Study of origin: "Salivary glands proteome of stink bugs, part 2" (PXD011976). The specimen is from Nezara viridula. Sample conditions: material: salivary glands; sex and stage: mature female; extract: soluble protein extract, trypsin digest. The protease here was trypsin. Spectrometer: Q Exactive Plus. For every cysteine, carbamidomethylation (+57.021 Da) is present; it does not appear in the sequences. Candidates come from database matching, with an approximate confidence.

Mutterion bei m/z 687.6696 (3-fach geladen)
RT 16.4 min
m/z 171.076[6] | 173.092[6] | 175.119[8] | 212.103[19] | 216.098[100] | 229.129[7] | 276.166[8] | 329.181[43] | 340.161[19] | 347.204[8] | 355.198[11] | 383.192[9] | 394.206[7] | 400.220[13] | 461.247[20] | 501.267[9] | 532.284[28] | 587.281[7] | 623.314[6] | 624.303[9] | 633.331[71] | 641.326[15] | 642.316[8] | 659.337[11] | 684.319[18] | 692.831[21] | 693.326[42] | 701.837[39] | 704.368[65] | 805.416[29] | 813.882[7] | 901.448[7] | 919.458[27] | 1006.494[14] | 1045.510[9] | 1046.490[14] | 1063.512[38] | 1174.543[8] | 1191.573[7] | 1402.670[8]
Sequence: TNLATGTPNQGSNTATANATR
Estimated confidence: 99%
Lower-ranked matches: none in contention
Formula: C81H137N29O34; Calculated monoisotopic mass: 2059.9883 Da; Precursor error: -0.6 ppm; Backbone bonds with an ion: 17 of 20; Source protein: Microtubule-associated protein RP/EB family member 1 (NEZAVI_LOCUS4175, A0A9P0E9W8); Observed mass: 2059.987 Da; Residues the ladder does not order: T1-N2, G6-T7, P8-N9
What each peak is:
m/z 171.076[6] = unassigned | 173.092[6] = internal AT | 175.119[8] = y1 | 212.103[19] = internal PN | 216.098[100] = b2 | 229.129[7] = unassigned | 276.166[8] = y2 | 329.181[43] = b3 | 340.161[19] = internal PNQ | 347.204[8] = y3 | 355.198[11] = unassigned | 383.192[9] = b4-17 | 394.206[7] = y8-18^2 | 400.220[13] = b4 | 461.247[20] = y4 | 501.267[9] = b5 | 532.284[28] = y5 | 587.281[7] = y12-18^2 | 623.314[6] = unassigned | 624.303[9] = unassigned | 633.331[71] = y6 | 641.326[15] = b7-18 | 642.316[8] = unassigned | 659.337[11] = b7 | 684.319[18] = unassigned | 692.831[21] = y14-18^2 | 693.326[42] = y14-17^2 | 701.837[39] = y14^2 | 704.368[65] = y7 | 805.416[29] = y8 | 813.882[7] = unassigned | 901.448[7] = y9-18 | 919.458[27] = y9 | 1006.494[14] = y10 | 1045.510[9] = y11-18 | 1046.490[14] = y11-17 | 1063.512[38] = y11 | 1174.543[8] = y12-17 | 1191.573[7] = y12 | 1402.670[8] = y14